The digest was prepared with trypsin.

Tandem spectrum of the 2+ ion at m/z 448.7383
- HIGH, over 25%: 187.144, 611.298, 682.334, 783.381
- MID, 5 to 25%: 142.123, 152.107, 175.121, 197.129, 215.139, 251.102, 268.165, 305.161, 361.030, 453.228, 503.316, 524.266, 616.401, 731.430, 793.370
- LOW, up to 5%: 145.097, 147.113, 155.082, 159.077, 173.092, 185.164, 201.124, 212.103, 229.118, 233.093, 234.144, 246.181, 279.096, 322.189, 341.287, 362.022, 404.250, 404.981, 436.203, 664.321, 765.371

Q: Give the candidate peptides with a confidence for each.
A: LTASAMFR
How sure: 99%

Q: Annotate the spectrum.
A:
mz,ion
145.097,internal TA-CO
155.082,internal TA-H2O
159.077,internal AS
173.092,internal TA
175.121,y1
187.144,a2
197.129,b2-H2O
215.139,b2
268.165,b3-H2O
305.161,y2-NH3
322.189,y2
436.203,y3-NH3
453.228,y3
524.266,y4
611.298,y5
664.321,y6-H2O
682.334,y6
765.371,y7-H2O
783.381,y7

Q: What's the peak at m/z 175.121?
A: m/z 175.121 is due to y1, that is, the last residue (R), charge 1+.

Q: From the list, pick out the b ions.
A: b2.

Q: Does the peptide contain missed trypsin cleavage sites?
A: None.